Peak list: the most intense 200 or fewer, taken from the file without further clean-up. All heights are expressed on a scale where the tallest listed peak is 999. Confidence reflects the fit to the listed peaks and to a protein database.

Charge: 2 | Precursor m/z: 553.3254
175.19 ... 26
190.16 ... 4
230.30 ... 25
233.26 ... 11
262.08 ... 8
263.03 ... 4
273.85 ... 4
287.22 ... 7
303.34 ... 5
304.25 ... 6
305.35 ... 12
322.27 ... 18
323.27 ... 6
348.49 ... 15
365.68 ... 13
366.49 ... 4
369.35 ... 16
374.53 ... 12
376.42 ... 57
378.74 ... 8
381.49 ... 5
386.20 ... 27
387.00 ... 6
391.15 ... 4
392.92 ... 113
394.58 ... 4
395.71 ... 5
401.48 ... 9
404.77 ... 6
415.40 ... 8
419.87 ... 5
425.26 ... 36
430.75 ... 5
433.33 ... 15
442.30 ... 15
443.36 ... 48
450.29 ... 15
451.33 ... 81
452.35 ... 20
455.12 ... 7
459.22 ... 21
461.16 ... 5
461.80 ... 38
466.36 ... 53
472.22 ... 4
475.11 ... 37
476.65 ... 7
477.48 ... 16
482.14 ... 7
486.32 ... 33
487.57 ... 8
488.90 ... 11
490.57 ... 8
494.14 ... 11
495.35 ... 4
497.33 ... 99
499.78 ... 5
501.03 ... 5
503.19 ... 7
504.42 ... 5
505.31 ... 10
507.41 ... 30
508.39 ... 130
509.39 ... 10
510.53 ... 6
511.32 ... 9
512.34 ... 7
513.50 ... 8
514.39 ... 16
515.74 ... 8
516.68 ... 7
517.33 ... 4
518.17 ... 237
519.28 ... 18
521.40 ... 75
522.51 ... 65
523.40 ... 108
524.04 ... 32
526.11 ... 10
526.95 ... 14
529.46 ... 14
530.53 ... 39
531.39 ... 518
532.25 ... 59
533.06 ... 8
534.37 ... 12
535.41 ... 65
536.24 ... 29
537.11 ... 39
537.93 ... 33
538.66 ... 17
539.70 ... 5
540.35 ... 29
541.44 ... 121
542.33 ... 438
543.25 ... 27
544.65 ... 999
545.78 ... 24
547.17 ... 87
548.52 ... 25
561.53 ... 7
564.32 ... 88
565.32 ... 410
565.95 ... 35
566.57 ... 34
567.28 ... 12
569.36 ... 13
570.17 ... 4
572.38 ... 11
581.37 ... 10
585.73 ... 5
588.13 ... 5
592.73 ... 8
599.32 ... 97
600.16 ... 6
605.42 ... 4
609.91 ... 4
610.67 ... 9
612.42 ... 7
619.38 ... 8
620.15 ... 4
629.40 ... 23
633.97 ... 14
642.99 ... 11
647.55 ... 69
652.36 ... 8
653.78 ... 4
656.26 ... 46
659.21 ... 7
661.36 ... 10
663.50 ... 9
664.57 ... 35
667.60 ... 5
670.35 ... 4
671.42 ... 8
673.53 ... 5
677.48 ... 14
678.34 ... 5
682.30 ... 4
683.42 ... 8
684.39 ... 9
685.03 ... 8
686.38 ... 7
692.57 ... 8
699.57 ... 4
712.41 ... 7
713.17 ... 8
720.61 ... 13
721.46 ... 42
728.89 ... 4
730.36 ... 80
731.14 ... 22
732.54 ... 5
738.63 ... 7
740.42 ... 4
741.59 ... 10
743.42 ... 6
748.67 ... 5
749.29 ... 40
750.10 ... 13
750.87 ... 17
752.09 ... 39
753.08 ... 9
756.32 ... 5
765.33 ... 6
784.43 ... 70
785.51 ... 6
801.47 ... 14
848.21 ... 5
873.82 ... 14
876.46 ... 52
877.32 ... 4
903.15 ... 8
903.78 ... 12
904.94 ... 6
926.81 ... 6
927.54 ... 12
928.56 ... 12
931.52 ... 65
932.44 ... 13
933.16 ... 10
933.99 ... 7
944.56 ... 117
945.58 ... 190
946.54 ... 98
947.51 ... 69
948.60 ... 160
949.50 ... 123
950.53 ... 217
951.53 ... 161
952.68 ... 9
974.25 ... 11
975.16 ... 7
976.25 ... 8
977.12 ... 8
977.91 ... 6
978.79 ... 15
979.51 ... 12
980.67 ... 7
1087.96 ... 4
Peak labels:
m/z 175.19: y1
m/z 730.36: y6
m/z 376.42: b1
m/z 647.55: b4
m/z 784.43: b5
m/z 392.92: b5^2
m/z 931.52: b6
m/z 544.65: precursor-H2O^2
m/z 785.51: b5+i
m/z 932.44: b6+i
Leading candidate: [+304.2071]-ATGLHFR
Match confidence: 90%
Formula: C44[13C]7H81N13[15N]2O12; Theoretical neutral mass: 1104.6365 Da; Precursor error: -0.2 ppm; Matched intensity: 20%; Cleavages seen: 4 of 6; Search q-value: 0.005

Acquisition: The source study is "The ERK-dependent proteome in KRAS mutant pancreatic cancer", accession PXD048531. The sample comes from Homo sapiens. Conditions of this sample: material: cultured cells; health: pancreatic ductal adenocarcinoma (KRAS mutant); extract: total peptides (global proteome); multiplexed conditions: SCH772984 1 uM vs vehicle (DMSO), 1 h and 24 h; fraction: 8. Protease: trypsin. Instrument and fragmentation method: Orbitrap Fusion Lumos, CID. The fragment scans are low resolution (about ±0.5 m/z).